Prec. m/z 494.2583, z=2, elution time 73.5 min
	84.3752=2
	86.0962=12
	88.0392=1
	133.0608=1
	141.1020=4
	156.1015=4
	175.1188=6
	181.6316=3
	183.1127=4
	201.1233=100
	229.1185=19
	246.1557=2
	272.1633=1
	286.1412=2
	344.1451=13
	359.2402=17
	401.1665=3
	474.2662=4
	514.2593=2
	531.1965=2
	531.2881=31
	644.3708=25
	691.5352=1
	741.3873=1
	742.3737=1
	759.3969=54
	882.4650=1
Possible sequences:
1. DIDLGDIAR	moderate
2. DLDLGDIAR	very low
The sequence fits with Ile and with Leu.
Measured neutral mass: 986.502 Da
Fragment matches for the leading candidate: 175.1188 = y1+ +R, 246.1557 = y2+ +A, 359.2402 = y3+ +I, 474.2662 = y4+ +D, 531.2881 = y5+ +G, 644.3708 = y6+ +L, 759.3969 = y7+ +D, 229.1185 = b2+ +DI, 344.1451 = b3+ +D, 741.3873 = y7-H2O+, 88.0392 = a1+, 201.1233 = a2+, 286.1412 = DLG internal, 401.1665 = DLGD internal, 86.0962 = immonium L/I

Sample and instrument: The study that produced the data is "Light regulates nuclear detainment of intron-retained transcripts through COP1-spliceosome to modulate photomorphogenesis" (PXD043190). Organism: Arabidopsis thaliana. The sample: genotype: DCS1 overexpression (YFP tag); treatment: immunoprecipitation bait DCS1 (YFP tag). Protease: trypsin. The spectra come from Orbitrap Fusion, and fragmentation was by HCD.